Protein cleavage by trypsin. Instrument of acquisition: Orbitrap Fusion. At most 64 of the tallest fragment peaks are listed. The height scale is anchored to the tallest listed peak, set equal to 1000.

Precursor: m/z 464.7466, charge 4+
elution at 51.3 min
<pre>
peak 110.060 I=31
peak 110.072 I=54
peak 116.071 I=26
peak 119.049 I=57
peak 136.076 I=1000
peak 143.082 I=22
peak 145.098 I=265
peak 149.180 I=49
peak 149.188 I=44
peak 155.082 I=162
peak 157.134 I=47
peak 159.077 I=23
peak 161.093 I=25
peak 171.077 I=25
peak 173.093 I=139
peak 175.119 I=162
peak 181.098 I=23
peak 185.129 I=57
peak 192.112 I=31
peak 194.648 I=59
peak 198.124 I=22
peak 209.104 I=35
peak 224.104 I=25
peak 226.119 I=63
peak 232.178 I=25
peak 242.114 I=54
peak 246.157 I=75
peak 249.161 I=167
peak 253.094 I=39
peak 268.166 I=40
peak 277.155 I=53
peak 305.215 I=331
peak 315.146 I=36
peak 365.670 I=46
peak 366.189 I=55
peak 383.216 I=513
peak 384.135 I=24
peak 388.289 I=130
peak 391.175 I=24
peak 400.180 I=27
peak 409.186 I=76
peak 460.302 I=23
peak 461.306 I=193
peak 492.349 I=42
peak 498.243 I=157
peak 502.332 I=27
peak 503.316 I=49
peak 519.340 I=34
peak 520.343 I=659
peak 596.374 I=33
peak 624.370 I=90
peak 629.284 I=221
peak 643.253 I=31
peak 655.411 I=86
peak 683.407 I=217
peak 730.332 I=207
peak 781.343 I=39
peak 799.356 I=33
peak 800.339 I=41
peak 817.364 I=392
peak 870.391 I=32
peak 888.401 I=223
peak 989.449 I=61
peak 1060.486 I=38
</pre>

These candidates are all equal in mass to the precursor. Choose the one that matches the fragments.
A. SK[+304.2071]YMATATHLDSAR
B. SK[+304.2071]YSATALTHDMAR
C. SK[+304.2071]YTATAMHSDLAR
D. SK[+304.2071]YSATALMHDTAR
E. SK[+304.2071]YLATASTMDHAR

Answer: E

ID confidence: 99%
Annotation: {"y1": 175.119, "y2": 246.157, "y3": 383.216, "y3++": 192.112, "y4": 498.243, "y5": 629.284, "y5++": 315.146, "y6": 730.332, "y6++": 365.670, "y7": 817.364, "y7++": 409.186, "y8": 888.401, "y9": 989.449, "y10": 1060.486, "b2": 520.343, "b3": 683.407, "y3-NH3": 366.189, "y7-H2O": 799.356, "y7-NH3": 800.339, "y7-H2O++": 400.180, "y8-H2O": 870.391, "b2-H2O": 502.332, "b2-NH3": 503.316, "a2": 492.349, "a3": 655.411, "internal AT-CO": 145.098, "internal AT-H2O": 155.082, "internal LA-CO": 157.134, "internal AS": 159.077, "internal AT": 173.093, "internal LA": 185.129, "internal HA": 209.104, "internal YL-CO": 249.161, "internal DH": 253.094, "internal YL": 277.155, "internal MDH": 384.135, "internal K[+304.2071]Y": 596.374, "immonium H": 110.072, "immonium Y": 136.076, "cleaved tag": 305.215}